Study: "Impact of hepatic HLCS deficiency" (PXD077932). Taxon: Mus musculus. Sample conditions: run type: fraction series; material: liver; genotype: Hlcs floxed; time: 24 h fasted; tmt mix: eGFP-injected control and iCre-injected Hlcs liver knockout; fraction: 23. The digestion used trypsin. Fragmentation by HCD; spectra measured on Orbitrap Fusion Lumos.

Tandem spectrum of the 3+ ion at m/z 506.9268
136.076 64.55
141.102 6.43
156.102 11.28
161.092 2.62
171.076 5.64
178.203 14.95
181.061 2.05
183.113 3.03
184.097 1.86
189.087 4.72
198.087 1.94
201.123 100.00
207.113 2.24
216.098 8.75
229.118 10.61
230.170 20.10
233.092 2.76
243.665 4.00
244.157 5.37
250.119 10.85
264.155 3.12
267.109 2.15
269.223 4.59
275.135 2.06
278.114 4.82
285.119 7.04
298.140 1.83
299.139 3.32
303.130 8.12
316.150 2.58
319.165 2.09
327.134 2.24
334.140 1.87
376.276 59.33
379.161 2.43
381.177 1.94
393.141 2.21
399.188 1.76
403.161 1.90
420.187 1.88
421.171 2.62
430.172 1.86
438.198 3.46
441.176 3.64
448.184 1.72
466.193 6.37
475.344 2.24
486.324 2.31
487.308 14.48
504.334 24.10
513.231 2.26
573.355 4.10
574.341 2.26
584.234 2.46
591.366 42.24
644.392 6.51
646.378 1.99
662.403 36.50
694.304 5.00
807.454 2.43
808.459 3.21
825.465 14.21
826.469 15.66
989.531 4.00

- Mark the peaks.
  201.123 → a2+
136.076 → imm(Y)
376.276 → y1+
591.366 → y3+
662.403 → y4+
504.334 → y2+
230.170 → whole tag
487.308 → y2-NH3+
825.465 → y5+
250.119 → internal NY-CO
229.118 → b2+
216.098 → internal TN
303.130 → internal STN
285.119 → internal STN-H2O
644.392 → y4-H2O+
466.193 → internal STNY
171.076 → internal ST-H2O
244.157 → y2-NH3++
694.304 → b6+
278.114 → internal NY
189.087 → internal ST
573.355 → y3-H2O+
441.176 → internal NYY
299.139 → internal YY-CO
161.092 → internal ST-CO
316.150 → b3+
807.454 → y5-H2O+
379.161 → internal TNY
486.324 → y2-H2O+
513.231 → b5-H2O+
574.341 → y3-NH3+
327.134 → internal YY
198.087 → internal TN-H2O
298.140 → b3-H2O+
399.188 → b4-H2O+

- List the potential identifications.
  DISTNYYASQK[+229.1629], probability 0.99

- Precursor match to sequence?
  The calculated m/z comes out at 506.9261, for an error of +1.4 ppm.

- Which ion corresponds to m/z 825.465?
  Peak m/z 825.465 -> y5+: the last 5 residues (YASQK), charge 1+.

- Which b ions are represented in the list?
  b2, b3 and b6.